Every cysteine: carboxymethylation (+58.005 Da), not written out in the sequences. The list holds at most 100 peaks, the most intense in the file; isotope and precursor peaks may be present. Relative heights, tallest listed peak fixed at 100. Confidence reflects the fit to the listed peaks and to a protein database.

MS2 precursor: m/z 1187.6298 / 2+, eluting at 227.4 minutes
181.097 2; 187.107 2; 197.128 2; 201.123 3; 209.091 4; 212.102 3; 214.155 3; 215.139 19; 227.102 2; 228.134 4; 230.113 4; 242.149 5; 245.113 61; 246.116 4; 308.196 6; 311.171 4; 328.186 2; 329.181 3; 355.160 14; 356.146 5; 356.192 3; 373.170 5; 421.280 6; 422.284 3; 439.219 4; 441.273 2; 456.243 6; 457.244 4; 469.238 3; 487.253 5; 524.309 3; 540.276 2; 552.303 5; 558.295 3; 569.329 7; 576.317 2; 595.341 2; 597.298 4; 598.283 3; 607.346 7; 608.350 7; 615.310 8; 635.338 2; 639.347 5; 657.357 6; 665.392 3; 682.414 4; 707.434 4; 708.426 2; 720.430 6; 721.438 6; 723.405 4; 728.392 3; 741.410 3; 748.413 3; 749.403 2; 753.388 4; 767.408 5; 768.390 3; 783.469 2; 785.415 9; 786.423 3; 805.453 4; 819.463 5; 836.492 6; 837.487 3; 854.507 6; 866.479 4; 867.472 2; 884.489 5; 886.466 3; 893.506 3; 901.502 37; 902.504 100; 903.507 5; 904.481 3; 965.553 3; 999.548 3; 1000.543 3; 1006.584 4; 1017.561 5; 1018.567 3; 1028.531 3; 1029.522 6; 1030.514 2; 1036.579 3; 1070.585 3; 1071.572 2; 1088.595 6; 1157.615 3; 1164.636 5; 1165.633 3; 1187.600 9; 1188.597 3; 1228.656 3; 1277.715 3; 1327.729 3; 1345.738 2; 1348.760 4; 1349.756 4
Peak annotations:
245.113,y2 +PE
373.170,y3 +Q
1029.522,y10
242.149,b2 +QI
456.243,b4 +VD
569.329,b5 +I
682.414,b6 +L
783.469,b7 +T
854.507,b8 +A
1017.561,b9 +Y
1088.595,b10 +A
1345.738,b13 +SAV
227.102,y2-H2O
355.160,y3-H2O
356.146,y3-NH3
439.219,b4-NH3
552.303,b5-NH3
665.392,b6-NH3
836.492,b8-H2O
999.548,b9-H2O
1000.543,b9-NH3
1070.585,b10-H2O
1071.572,b10-NH3
1157.615,b11-H2O
1228.656,b12-H2O
1327.729,b13-H2O
214.155,a2
212.102,int ASA-H2O
228.134,int AVG
230.113,int ASA
311.171,int TQV-H2O
328.186,int IVD
329.181,int TQV
356.192,int QVQ
441.273,int IVDI
457.244,int TQVQ
246.116,y2 M+1
1018.567,b9 M+1
Best candidate: QIVDILTAYASAVGIGTTQVQPE (confidence 0.99)
Elemental formula: C105H172N26O36
Monoisotopic mass: 2373.2428 Da
Measured neutral mass: 2373.245 Da

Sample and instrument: The study's record names Callithrix jacchus and Mus musculus. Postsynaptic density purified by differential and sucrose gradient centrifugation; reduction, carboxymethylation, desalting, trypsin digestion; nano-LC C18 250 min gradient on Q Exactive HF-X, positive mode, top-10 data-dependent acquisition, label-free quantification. Sample details: health: normal; time: adult; extract: postsynaptic density fraction. The digestion used trypsin. The measurements used Q Exactive HF-X as the mass spectrometer and HCD for fragmentation.